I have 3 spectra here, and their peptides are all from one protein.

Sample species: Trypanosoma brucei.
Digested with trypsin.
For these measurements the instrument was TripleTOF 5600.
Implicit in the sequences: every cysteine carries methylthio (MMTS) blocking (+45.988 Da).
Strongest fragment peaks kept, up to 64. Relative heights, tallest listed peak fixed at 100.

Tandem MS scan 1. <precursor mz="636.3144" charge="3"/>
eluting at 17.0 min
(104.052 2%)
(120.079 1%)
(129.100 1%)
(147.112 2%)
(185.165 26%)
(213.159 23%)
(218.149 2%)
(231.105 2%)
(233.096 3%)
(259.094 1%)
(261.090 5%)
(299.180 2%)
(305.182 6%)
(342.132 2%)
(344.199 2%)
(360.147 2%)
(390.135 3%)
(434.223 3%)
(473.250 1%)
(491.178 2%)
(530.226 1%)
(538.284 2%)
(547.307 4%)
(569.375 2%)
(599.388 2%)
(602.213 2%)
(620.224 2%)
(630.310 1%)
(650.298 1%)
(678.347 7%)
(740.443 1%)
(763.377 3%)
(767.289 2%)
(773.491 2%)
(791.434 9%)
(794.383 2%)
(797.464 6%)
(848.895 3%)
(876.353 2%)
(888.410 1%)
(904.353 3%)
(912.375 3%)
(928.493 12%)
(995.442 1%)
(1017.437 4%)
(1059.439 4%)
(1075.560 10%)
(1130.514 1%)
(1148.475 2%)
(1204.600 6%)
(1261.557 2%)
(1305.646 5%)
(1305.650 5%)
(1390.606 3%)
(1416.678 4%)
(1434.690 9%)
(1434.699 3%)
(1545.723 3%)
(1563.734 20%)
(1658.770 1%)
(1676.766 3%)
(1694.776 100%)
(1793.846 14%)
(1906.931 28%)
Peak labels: {"147.11": "y1 +K", "218.15": "y2 +A", "305.18": "y3 +S", "434.22": "y4 +E", "547.31": "y5 +L", "678.35": "y6 +M", "791.43": "y7 +L", "928.49": "y8 +H", "1075.56": "y9 +F", "538.28": "y9++", "1204.60": "y10 +E", "1305.65": "y11 +T", "1434.69": "y12 +E", "1563.73": "y13 +E", "1694.78": "y14 +M", "1793.85": "y15 +V", "213.16": "b2 +IV", "344.20": "b3 +M", "129.10": "y1-H2O", "1416.68": "y12-H2O", "1545.72": "y13-H2O", "1676.77": "y14-H2O", "888.41": "y15-H2O++", "185.17": "a2", "630.31": "prec-H2O+++", "1906.93": "prec", "233.10": "int ME-CO", "259.09": "int EE", "261.09": "int ME", "390.14": "int MEE", "491.18": "int MEET", "104.05": "immonium M", "120.08": "immonium F"}
What it could be:
1) IVMEETEFHLMLESAK 99%

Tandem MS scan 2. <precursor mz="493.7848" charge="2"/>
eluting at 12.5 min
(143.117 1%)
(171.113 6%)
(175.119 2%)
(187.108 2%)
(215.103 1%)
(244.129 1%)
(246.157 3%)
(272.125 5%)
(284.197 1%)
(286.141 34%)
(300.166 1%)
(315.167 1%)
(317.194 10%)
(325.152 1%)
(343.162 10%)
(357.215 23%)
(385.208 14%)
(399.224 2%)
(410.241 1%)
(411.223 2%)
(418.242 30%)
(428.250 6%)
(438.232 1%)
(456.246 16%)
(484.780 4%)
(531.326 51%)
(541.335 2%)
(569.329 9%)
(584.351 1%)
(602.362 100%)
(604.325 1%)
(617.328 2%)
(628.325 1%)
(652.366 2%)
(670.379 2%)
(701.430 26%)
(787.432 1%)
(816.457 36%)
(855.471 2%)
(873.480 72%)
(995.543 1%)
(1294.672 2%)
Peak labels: {"175.12": "y1 +R", "246.16": "y2 +A", "317.19": "y3 +A", "418.24": "y4 +T", "531.33": "y5 +L", "602.36": "y6 +A", "701.43": "y7 +V", "816.46": "y8 +D", "873.48": "y9 +G", "171.11": "b2 +IG", "286.14": "b3 +D", "385.21": "b4 +V", "456.25": "b5 +A", "569.33": "b6 +L", "670.38": "b7 +T", "300.17": "y3-NH3", "584.35": "y6-H2O", "855.47": "y9-H2O", "438.23": "b5-H2O", "652.37": "b7-H2O", "143.12": "a2", "357.22": "a4", "428.25": "a5", "541.34": "a6", "484.78": "prec-H2O++", "187.11": "int DV-CO", "215.10": "int DV", "244.13": "int TAA", "272.13": "int GDV", "284.20": "int VAL", "343.16": "int GDVA", "399.22": "int DVAL"}
What it could be:
1) IGDVALTAAR 99%

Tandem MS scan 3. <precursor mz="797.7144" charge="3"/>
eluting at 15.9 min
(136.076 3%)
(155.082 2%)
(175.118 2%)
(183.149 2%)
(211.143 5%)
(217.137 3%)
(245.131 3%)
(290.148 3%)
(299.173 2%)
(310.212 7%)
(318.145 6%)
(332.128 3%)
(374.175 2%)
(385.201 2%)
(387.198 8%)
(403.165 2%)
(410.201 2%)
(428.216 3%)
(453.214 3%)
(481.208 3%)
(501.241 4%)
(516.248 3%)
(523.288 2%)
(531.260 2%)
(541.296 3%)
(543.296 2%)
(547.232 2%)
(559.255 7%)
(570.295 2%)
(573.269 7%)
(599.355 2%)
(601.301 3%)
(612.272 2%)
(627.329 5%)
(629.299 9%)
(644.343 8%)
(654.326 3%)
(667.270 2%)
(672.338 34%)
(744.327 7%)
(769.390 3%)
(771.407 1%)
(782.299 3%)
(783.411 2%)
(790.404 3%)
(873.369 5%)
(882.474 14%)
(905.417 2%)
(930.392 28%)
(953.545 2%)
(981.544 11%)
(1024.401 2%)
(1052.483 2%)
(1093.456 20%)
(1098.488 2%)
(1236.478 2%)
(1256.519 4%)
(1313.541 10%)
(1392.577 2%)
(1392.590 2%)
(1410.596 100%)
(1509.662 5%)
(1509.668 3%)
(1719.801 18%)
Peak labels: {"175.12": "y1 +R", "290.15": "y2 +D", "387.20": "y3 +P", "501.24": "y4 +N", "629.30": "y5 +Q", "744.33": "y6 +D", "873.37": "y7 +E", "930.39": "y8 +G", "1093.46": "y9 +Y", "547.23": "y9++", "1256.52": "y10 +Y", "1313.54": "y11 +G", "1410.60": "y12 +P", "1509.66": "y13 +V", "1719.80": "y15 +PI", "245.13": "b2 +IM", "374.18": "b3 +E", "516.25": "b5 +AA", "573.27": "b6 +G", "672.34": "b7 +V", "769.39": "b8 +P", "882.47": "b9 +I", "981.54": "b10 +V", "612.27": "y5-NH3", "1392.58": "y12-H2O", "654.33": "b7-H2O", "217.14": "a2", "644.34": "a7", "953.55": "a10", "155.08": "int PG", "183.15": "int PI-CO", "211.14": "int PI", "299.17": "int AAGV", "310.21": "int VPI", "318.15": "int PGY", "332.13": "int MEA", "403.17": "int MEAA", "481.21": "int PGYY", "667.27": "int PGYYGE", "136.08": "immonium Y"}
What it could be:
1) IMEAAGVPIVPGYYGEDQNPDR 99%

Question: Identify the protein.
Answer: 3-methylcrotonyl-CoA carboxylase, putative (Tb08.10K10.840, Q57YQ4).

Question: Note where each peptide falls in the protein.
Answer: IMEAAGVPIVPGYYGEDQNPDR (132-153), IVMEETEFHLMLESAK (180-195), IGDVALTAAR (265-274).

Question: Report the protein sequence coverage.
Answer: 7% (48 of 678 residues).